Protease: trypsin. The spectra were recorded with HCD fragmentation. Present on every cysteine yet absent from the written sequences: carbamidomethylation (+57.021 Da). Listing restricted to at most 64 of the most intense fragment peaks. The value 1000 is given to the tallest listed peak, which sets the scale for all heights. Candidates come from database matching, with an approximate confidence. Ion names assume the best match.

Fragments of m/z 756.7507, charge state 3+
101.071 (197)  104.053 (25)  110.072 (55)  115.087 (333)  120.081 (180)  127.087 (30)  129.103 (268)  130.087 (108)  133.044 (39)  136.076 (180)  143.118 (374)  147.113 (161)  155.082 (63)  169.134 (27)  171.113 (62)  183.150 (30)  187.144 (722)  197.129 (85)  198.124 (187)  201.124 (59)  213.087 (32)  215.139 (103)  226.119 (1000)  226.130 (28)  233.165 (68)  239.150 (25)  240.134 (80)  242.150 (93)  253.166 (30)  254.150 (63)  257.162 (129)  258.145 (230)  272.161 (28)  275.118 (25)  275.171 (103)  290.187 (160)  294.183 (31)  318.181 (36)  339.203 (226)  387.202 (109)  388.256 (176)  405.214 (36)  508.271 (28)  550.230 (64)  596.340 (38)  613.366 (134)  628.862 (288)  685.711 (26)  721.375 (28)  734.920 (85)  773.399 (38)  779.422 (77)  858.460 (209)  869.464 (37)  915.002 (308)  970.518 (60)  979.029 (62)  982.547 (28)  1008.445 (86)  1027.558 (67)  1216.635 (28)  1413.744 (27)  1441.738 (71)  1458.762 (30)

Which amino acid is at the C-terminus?
That is lysine (K).

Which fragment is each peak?
y1+ 147.113, y2+ 275.171, y3+ 388.256, y5+ 613.366, y6+ 773.399, y6++ 387.202, y10++ 628.862, y12+ 1458.762, y13++ 779.422, y15++ 858.460, y16++ 915.002, y17++ 979.029, y18++ 1027.558, b2+ 215.139, y1-H2O+ 129.103, y1-NH3+ 130.087, y2-H2O+ 257.162, y2-NH3+ 258.145, y5-NH3+ 596.340, y12-NH3+ 1441.738, y12-NH3++ 721.375, b2-H2O+ 197.129, b3-H2O+ 294.183, a2+ 187.144, internal AV-CO 143.118, internal AV 171.113, internal PQ-CO 198.124, internal LS 201.124, internal PQ 226.119, internal QL 242.150, internal LSA-H2O 254.150, internal LSA 272.161, internal LPQ 339.203, imm. Q 101.071, imm. C(cam) 133.044

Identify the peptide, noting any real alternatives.
1. TLPQLSAVSDIRTICPQLQK | confident

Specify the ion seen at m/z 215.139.
The peak at m/z 215.139 belongs to b2+, i.e. the first 2 residues (TL), charge 1+.

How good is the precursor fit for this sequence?
The theoretical m/z is 756.7509, which gives an error of -0.2 ppm.

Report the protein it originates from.
D-glutamate cyclase, mitochondrial (Dglucy, Q8BH86), residues 72 to 91.

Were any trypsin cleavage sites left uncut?
1 in total, after R12.